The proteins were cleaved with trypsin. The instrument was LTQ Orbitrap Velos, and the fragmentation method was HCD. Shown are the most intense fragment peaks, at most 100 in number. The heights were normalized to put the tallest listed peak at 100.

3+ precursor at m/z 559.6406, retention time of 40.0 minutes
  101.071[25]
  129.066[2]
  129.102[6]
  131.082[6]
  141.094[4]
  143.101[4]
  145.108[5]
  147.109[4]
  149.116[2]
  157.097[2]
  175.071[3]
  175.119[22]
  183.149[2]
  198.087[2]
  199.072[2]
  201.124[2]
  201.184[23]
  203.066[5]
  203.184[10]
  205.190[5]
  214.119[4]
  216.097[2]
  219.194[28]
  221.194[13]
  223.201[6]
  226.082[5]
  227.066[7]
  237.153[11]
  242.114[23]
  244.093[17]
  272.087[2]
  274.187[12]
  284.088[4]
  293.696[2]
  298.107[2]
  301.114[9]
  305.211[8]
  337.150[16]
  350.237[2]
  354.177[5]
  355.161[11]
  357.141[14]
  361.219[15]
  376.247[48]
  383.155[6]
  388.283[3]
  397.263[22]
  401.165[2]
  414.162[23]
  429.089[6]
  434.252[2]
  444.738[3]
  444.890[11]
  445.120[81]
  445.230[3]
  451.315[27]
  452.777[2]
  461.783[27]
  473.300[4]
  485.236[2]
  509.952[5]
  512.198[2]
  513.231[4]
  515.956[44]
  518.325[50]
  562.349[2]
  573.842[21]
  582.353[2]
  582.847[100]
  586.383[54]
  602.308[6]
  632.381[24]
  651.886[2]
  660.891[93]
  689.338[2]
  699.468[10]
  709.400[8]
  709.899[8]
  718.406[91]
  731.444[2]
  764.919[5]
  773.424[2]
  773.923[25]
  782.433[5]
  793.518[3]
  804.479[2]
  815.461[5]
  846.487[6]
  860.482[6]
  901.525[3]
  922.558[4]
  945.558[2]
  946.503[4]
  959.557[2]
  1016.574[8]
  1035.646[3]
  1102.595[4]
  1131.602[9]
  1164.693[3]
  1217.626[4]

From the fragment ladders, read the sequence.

Precursor (3+) at m/z 559.6406: neutral mass 1675.900 Da.

Reading the y ions from the C-terminus, with water plus a proton (19.018) as the start:
y1 175.119: +156.101 = R
y2 274.187: +99.068 = V
y3 361.219: +87.032 = S
y4 793.518: +432.299 = K(+304.21)
y5 922.558: +129.040 = E
y6 1035.646: +113.088 = L/I
y7 1164.693: +129.047 = E
Delta (MH+ - last y): 512.21 = unidentified residues

With a proton (1.007) as the starting point, the b ladder from the N-terminus reads:
b(n) 242.114: +241.107 = unidentified residues
b(n) 357.141: +115.027 = D
b(n) 414.162: +57.021 = G
b(n) 513.231: +99.069 = V

What the steps support is <241.107>DGVELEK(+304.21)SVR; they leave the rest open. L = Leu or Ile.

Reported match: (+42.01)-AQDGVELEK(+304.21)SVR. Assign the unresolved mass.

- (+42.01)-AQ: calculated 241.106, observed 241.107
The whole peptide comes to 1675.905 Da, against 1675.900 measured.

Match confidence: 99%
Peak identities: 101.071 [Q immonium]; 129.102 [int GV-CO]; 157.097 [int GV]; 175.119 [y1+]; 214.119 [a2+]; 216.097 [int QD-CO]; 242.114 [b2+]; 244.093 [int QD]; 274.187 [y2+]; 301.114 [int QDG]; 305.211 [intact tag]; 357.141 [b3+]; 361.219 [y3+]; 397.263 [y4++]; 401.165 [int DGVE]; 414.162 [b4+]; 452.777 [y5-H2O++]; 461.783 [y5++]; 485.236 [a5+]; 513.231 [b5+]; 518.325 [y6++]; 562.349 [int EK(+304.21)]; 573.842 [y7-H2O++]; 582.847 [y7++]; 632.381 [y8++]; 651.886 [y9-H2O++]; 660.891 [y9++]; 709.400 [y10-H2O++]; 709.899 [y10-NH3++]; 718.406 [y10++]; 773.424 [y11-H2O++]; 773.923 [y11-NH3++]; 782.433 [y11++]; 793.518 [y4+]; 804.479 [int ELEK(+304.21)]; 922.558 [y5+]; 1035.646 [y6+]; 1164.693 [y7+]